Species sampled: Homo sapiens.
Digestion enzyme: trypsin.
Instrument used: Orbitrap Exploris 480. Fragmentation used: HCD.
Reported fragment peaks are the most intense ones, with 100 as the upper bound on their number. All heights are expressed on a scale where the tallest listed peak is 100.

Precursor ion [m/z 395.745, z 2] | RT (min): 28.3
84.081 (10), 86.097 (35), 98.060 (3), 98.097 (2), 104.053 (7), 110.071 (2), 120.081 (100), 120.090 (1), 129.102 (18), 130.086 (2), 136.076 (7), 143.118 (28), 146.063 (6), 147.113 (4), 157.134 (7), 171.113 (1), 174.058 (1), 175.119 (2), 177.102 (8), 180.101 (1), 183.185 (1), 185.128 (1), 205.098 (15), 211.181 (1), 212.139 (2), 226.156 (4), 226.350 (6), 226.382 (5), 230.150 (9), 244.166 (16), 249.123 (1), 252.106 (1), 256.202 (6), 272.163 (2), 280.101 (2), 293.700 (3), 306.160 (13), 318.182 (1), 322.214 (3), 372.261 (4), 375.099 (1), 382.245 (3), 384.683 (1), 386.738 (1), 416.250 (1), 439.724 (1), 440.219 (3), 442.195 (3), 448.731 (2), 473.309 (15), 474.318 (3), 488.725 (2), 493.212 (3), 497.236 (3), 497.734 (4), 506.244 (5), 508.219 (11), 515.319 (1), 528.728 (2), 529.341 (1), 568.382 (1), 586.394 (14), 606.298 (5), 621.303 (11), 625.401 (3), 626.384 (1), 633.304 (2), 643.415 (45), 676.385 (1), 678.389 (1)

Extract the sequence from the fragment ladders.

The neutral mass is 789.475 Da for the 2+ precursor at m/z 395.745.

y ladder as read from the C-terminus, with water plus a proton (19.018) as the base:
y1 147.113: +128.095 = K
y2 244.166: +97.053 = P
y3 372.261: +128.095 = K
y4 473.309: +101.048 = T
y5 586.394: +113.085 = L/I
y6 643.415: +57.021 = G
Whole peptide (MH+) minus the last y ion: 147.07 = F

The b-ion series, read from the N-terminus, with a start of 1.007 (one proton):
b2 205.098: +204.091 = possibly F + G (order not shown)
b3 318.182: +113.084 = L/I

The sequence assigned to this spectrum is FGLTKPK, and its computed mass is 789.475 Da. Caveat: nothing in these steps tells L from I.

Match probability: 0.99
Fragment assignments: {"147.113": "y1+ +K", "244.166": "y2+ +P", "372.261": "y3+ +K", "473.309": "y4+ +T", "586.394": "y5+ +L", "293.700": "y5++", "643.415": "y6+ +G", "322.214": "y6++", "205.098": "b2+ +FG", "318.182": "b3+ +L", "129.102": "y1-H2O+", "130.086": "y1-NH3+", "226.156": "y2-H2O+", "568.382": "y5-H2O+", "625.401": "y6-H2O+", "626.384": "y6-NH3+", "177.102": "a2+", "386.738": "p-H2O++", "143.118": "int(GL-CO)", "171.113": "int(GL)", "212.139": "int(TK-H2O)", "230.150": "int(TK)", "272.163": "int(GLT)", "84.081": "imm(K-NH3)", "86.097": "imm(L/I)", "120.081": "imm(F)"}